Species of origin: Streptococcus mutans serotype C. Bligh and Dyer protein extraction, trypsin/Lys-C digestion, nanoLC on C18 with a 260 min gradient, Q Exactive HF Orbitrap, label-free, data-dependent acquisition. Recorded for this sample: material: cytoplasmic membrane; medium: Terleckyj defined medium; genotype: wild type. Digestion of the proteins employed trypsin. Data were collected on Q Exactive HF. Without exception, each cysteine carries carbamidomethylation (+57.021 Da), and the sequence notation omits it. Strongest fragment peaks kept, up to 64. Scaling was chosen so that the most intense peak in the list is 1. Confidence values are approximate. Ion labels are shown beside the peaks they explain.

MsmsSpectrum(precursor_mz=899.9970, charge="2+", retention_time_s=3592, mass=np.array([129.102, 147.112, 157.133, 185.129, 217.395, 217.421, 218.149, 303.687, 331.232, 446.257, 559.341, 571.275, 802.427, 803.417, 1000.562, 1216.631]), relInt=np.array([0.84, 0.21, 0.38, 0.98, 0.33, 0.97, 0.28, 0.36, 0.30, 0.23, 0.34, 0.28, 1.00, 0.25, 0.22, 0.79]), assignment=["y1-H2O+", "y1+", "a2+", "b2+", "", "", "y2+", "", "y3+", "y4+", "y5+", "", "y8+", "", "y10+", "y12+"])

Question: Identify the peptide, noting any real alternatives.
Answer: ALVNGKDTVVGADIDLAK
Probability correct: 99%

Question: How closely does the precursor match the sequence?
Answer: That is an error of -2.3 ppm, since the calculated m/z is 899.9991.